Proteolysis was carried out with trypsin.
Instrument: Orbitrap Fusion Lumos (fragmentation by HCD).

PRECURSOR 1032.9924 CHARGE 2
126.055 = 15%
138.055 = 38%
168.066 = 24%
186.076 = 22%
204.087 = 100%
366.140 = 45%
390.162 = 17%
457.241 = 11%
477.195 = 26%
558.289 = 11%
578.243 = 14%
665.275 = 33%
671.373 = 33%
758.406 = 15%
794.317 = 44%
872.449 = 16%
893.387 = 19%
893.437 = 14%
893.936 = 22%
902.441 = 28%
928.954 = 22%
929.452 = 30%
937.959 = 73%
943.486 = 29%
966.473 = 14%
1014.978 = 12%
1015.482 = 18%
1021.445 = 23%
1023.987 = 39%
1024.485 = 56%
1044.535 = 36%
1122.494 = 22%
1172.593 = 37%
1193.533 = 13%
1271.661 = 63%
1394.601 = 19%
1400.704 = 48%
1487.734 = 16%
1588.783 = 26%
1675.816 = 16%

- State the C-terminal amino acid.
  That is aspartate (D).

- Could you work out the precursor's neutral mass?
  Subtract 1.00728 from the m/z and multiply the result by 2: 2063.970 Da.

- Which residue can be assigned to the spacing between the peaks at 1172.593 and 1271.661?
  For a gap of 99.068, the match is valine (V), with residue mass 99.068.

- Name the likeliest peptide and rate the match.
  KAEGATLSNATGAVESTSQAGD (0.99)

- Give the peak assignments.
  390.162 is y4 | 477.195 is y5 | 578.243 is y6 | 665.275 is y7 | 794.317 is y8 | 893.387 is y9 | 1021.445 is y11 | 1122.494 is y12 | 1193.533 is y13 | 1394.601 is y15 | 457.241 is b5 | 558.289 is b6 | 671.373 is b7 | 758.406 is b8 | 872.449 is b9 | 943.486 is b10 | 1044.535 is b11 | 1172.593 is b13 | 1271.661 is b14 | 1400.704 is b15 | 1487.734 is b16 | 1588.783 is b17 | 1675.816 is b18 | 902.441 is b19++ | 937.959 is b20++ | 966.473 is b21++ | 893.437 is b19-H2O++ | 893.936 is b19-NH3++ | 928.954 is b20-H2O++ | 929.452 is b20-NH3++ | 1023.987 is prec-H2O++ | 1024.485 is prec-NH3++

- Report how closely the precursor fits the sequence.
  Calculated m/z: 1032.9876; error: +4.6 ppm.

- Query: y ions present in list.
  y4, y5, y6, y7, y8, y9, y11, y12, y13 and y15.

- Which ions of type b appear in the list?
  b5, b6, b7, b8, b9, b10, b11, b13, b14, b15, b16, b17, b18, b19, b20 and b21.

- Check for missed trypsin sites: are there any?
  The number of missed sites is 1: after K1.